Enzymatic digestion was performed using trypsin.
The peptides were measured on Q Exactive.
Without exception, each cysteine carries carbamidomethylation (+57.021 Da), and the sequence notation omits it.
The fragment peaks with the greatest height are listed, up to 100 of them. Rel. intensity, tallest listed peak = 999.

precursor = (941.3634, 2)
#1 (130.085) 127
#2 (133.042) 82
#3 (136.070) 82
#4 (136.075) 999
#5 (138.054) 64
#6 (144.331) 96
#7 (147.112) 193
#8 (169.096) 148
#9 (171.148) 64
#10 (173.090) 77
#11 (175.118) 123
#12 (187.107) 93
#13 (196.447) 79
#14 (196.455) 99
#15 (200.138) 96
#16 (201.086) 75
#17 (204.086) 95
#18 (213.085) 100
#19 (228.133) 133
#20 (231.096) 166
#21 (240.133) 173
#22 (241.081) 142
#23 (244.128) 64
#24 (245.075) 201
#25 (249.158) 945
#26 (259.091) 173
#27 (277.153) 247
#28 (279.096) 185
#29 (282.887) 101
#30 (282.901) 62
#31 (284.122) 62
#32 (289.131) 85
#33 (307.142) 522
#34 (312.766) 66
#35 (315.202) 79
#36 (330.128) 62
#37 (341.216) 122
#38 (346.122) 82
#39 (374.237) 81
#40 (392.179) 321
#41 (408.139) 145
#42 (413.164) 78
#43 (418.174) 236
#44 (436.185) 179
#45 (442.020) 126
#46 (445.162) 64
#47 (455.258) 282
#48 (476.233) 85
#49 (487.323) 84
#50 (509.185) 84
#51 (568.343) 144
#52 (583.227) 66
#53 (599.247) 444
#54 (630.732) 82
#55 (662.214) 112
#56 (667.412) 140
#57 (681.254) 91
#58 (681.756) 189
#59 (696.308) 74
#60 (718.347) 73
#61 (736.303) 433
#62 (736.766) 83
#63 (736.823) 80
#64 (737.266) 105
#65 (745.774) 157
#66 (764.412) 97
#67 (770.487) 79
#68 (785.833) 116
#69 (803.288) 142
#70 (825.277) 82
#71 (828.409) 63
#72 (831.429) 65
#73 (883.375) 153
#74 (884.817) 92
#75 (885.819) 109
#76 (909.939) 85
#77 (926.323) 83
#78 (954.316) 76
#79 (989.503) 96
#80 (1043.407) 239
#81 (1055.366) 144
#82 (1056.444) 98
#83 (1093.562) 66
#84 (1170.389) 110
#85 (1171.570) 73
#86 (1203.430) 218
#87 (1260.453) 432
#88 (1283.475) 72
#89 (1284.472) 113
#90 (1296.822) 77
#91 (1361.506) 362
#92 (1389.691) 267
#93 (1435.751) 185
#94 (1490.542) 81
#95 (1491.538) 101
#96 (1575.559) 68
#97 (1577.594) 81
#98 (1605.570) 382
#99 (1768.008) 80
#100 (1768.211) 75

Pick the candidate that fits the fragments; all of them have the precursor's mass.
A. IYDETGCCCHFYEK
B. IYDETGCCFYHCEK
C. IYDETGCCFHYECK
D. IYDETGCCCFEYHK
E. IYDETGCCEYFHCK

The answer is C. Matching b and y ions: 15 for A, 17 for B, 20 for C, 15 for D and 17 for E.

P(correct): 0.99
What each peak is:
  147.112 y1+
  307.142 y2+
  436.185 y3+
  599.247 y4+
  736.303 y5+
  883.375 y6+
  1043.407 y7+
  1203.430 y8+
  1260.453 y9+
  630.732 y9++
  1361.506 y10+
  681.254 y10++
  1490.542 y11+
  745.774 y11++
  1605.570 y12+
  803.288 y12++
  884.817 y13++
  277.153 b2+
  392.179 b3+
  1283.475 b10+
  130.085 y1-NH3+
  289.131 y2-H2O+
  418.174 y3-H2O+
  736.766 y11-H2O++
  737.266 y11-NH3++
  249.158 a2+
  213.085 int. ET-H2O
  231.096 int. ET
  245.075 int. DE
  279.096 int. YD
  346.122 int. DET
  408.139 int. YDE
  445.162 int. CFH
  509.185 int. YDET
  133.042 imm. C(cam)
  136.075 imm. Y
  1284.472 b10+ isotope
  1491.538 y11+ isotope